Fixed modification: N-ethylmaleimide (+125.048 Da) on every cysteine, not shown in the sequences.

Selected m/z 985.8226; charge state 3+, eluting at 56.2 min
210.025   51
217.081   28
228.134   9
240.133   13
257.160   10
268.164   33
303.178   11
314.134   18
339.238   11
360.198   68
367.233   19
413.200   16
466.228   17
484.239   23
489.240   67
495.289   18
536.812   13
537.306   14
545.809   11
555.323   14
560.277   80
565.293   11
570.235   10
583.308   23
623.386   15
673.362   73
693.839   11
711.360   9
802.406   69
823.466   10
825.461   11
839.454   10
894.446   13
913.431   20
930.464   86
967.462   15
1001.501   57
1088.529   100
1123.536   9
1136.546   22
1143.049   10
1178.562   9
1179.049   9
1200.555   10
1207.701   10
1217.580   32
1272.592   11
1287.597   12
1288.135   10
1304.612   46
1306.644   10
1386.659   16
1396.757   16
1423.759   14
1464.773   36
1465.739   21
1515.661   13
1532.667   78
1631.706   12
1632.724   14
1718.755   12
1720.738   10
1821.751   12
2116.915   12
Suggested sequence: SEPVAVQKPTVTSVCSESAQELAEGQR, probability 90%
Modifications: only the fixed ones
Monoisotopic mass: 2954.4291 Da
Mass error: +5.7 ppm
Explained intensity: 72%
Cleavages seen: 21 of 26
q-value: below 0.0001
Measured neutral mass: 2954.446 Da
Fragment ions:
210.025   51 ?
217.081   28 b2
228.134   9 internal VQ
240.133   13 ?
257.160   10 internal QK
268.164   33 internal PVA
303.178   11 y2
314.134   18 b3
339.238   11 ?
360.198   68 y3
367.233   19 internal PVAV
413.200   16 b4
466.228   17 b5-H2O
484.239   23 b5
489.240   67 y4
495.289   18 internal PVAVQ
536.812   13 ?
537.306   14 ?
545.809   11 ?
555.323   14 ?
560.277   80 y5
565.293   11 b6-H2O
570.235   10 ?
583.308   23 b6
623.386   15 internal PVAVQK
673.362   73 y6
693.839   11 ?
711.360   9 b7
802.406   69 y7
823.466   10 ?
825.461   11 ?
839.454   10 b8
894.446   13 ?
913.431   20 y8-NH3
930.464   86 y8
967.462   15 ?
1001.501   57 y9
1088.529   100 y10
1123.536   9 ?
1136.546   22 ?
1143.049   10 ?
1178.562   9 y21-NH3++
1179.049   9 ?
1200.555   10 y11-NH3
1207.701   10 ?
1217.580   32 y11
1272.592   11 ?
1287.597   12 y12-NH3
1288.135   10 ?
1304.612   46 y12
1306.644   10 ?
1386.659   16 ?
1396.757   16 ?
1423.759   14 b14
1464.773   36 ?
1465.739   21 ?
1515.661   13 ?
1532.667   78 y13
1631.706   12 y14
1632.724   14 ?
1718.755   12 y15
1720.738   10 ?
1821.751   12 ?
2116.915   12 ?

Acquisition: The sample material stems from Rattus norvegicus. Sample details: material: cardiac mitochondria; treatment: ex vivo ischemia-reperfusion; medium: hyperglycemic Krebs-Henseleit buffer. Digestion was done with trypsin. The instrument used was Q Exactive HF.